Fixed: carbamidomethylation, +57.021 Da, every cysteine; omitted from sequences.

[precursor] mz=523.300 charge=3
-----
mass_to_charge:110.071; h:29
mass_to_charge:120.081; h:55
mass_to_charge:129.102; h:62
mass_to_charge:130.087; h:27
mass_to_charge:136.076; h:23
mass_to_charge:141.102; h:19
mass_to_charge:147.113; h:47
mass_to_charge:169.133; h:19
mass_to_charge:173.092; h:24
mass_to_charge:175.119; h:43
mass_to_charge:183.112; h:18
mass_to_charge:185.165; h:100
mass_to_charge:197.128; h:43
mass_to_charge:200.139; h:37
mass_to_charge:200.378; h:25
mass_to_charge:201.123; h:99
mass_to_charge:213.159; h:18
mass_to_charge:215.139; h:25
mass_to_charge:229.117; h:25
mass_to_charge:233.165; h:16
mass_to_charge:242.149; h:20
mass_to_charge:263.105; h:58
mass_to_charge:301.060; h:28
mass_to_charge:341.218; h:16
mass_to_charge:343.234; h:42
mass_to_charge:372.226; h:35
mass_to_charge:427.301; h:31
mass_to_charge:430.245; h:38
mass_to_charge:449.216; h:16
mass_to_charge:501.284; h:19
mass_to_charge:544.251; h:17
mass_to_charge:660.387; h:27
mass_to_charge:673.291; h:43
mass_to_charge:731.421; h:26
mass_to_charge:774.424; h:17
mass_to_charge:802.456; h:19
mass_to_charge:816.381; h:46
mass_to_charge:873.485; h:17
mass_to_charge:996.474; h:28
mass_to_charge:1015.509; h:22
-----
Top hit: VIQLVEGSHYVPVK 0.90
Calculated mass: 1566.8770 Da
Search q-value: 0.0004
Protein: 26S proteasome non-ATPase regulatory subunit 1-like (LOC409699, A0A7M6UEA7)
Observed mass: 1566.878 Da
Ion assignments: 147.113 y_1, 343.234 y_3, 213.159 b_2, 341.218 b_3, 129.102 y_1-H2O, 130.087 y_1-NH3, 185.165 a_2, 110.071 Imm-H, 136.076 Imm-Y

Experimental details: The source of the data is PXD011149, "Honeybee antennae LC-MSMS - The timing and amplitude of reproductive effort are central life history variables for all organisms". Organism(s): Apis mellifera. Protease: trypsin. The spectra were recorded on Q Exactive.